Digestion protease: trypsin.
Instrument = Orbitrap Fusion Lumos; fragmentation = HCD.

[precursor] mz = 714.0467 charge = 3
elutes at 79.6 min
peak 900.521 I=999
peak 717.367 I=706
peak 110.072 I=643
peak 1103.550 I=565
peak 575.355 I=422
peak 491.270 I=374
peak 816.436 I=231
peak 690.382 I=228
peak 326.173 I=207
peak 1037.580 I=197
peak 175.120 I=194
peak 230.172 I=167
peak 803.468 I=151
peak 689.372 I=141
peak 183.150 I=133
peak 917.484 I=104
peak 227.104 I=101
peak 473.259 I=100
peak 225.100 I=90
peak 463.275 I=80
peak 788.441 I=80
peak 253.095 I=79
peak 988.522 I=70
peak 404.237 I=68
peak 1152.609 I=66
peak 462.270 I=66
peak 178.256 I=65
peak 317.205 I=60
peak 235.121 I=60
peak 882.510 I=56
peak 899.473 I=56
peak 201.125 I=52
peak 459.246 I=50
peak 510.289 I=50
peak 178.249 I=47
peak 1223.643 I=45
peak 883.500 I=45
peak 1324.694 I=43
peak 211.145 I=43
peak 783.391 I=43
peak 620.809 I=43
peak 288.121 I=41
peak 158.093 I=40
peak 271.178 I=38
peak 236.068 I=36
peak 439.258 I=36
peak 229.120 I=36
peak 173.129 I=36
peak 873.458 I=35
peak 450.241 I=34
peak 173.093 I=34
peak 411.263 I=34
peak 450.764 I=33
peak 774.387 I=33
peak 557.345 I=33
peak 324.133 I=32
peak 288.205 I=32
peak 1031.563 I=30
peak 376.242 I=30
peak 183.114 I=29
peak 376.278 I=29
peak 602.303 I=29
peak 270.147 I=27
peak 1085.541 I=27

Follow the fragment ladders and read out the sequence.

Neutral precursor mass: 2139.118 Da, from m/z 714.0467 at charge 3+.

With water plus a proton (19.018) as the starting point, the y ladder from the C-terminus reads:
y1 175.120: +156.102 = R
y2 288.205: +113.085 = L/I
y4 462.270: +174.065 = a mass that would fit S + S
y5 575.355: +113.085 = L/I
y6 690.382: +115.027 = D
y7 803.468: +113.086 = L/I
y8 900.521: +97.053 = P
y9 1037.580: +137.059 = H
y10 1152.609: +115.029 = D
y11 1223.643: +71.034 = A
y12 1324.694: +101.051 = T
The gap from the last y ion to the whole peptide (MH+) is 815.43, which corresponds to unidentified residues

b series read N-terminus first; origin at a proton (1.007):
b1 317.205: +316.198 = S with the terminal +229.16
b2 404.237: +87.032 = S
b3 491.270: +87.033 = S
b5 717.367: +226.097 = a gap, perhaps E + P
b6 816.436: +99.069 = V
b7 917.484: +101.048 = T
b8 988.522: +71.038 = A
b9 1103.550: +115.028 = D

These steps get as far as [+229.1629]-SSS{226.097}VTADHPLDL{174.065}LR, leaving the gaps open. L = Leu or Ile.

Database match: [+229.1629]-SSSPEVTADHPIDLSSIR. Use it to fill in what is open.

PE accounts for the 226.097 gap (calc. 226.095).
SS accounts for the 174.065 gap (calc. 174.064).
The whole peptide comes to 2139.101 Da, against 2139.118 measured.

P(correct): 0.99
Fragment annotation: y8 (900.521); b5 (717.367); immonium H (110.072); b9 (1103.550); y5 (575.355); b3 (491.270); b6 (816.436); y6 (690.382); PEV internal (326.173); y9 (1037.580); y1 (175.120); whole tag (230.172); y7 (803.468); a5 (689.372); PI-CO internal (183.150); b7 (917.484); PE internal (227.104); b3-H2O (473.259); DH-CO internal (225.100); a3 (463.275); a6 (788.441); DH internal (253.095); b8 (988.522); b2 (404.237); y10 (1152.609); y4 (462.270); b1 (317.205); HP internal (235.121); y8-H2O (882.510); b7-H2O (899.473); VT internal (201.125); y9-H2O²⁺ (510.289); y11 (1223.643); y8-NH3 (883.500); y12 (1324.694); PI internal (211.145); b13²⁺ (783.391); b10²⁺ (620.809); TAD internal (288.121); y1-NH3 (158.093); y2-NH3 (271.178); PIDL internal (439.258); EV internal (229.120); VT-CO internal (173.129); TA internal (173.093); y8²⁺ (450.764); b13-H2O²⁺ (774.387); y5-H2O (557.345); ADH internal (324.133); y2 (288.205); a2 (376.242); VT-H2O internal (183.114); b9-H2O (1085.541)